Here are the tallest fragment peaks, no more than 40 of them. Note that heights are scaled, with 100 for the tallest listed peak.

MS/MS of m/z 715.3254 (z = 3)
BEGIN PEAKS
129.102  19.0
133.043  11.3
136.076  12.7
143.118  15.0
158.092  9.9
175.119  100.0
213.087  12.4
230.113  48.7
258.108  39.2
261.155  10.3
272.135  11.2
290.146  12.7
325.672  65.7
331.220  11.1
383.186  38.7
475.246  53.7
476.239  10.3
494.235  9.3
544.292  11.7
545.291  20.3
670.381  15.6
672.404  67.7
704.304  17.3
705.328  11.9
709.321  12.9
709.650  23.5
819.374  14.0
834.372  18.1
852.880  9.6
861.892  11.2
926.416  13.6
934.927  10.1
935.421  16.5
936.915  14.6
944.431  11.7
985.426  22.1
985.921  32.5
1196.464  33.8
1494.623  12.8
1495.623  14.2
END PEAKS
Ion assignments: y1 +R at 175.119, y2 +D at 290.146, y4 +GF at 494.235, y5++ +R at 325.672, y6++ +D at 383.186, y8++ +LA at 475.246, b6 at 705.328, b7 +E at 834.372, b13 at 1494.623, b17++ at 985.426, y1-NH3 at 158.092, y2-H2O at 272.135, y7-NH3 at 819.374, precursor-H2O+++ at 709.321, precursor-NH3+++ at 709.650, imm(C(cam)) at 133.043, b17++ iso1 at 985.921, b13 iso1 at 1495.623
Plausible peptides:
  [Carbamidomethyl]-RAEFSGEC[Carbamidomethyl]SNLADRGFDR (less likely)
  RAE[Carbamidomethyl]FSGEC[Carbamidomethyl]SNLADRGFDR (less likely)
Measured neutral mass: 2142.954 Da

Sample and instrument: The material is from Homo sapiens. Conditions of this sample: material: lens fiber cells; extract: urea-insoluble fraction; lens region: outer nucleus. Proteins were cut into peptides with trypsin. Tandem mass spectra were obtained on Q Exactive by means of HCD fragmentation.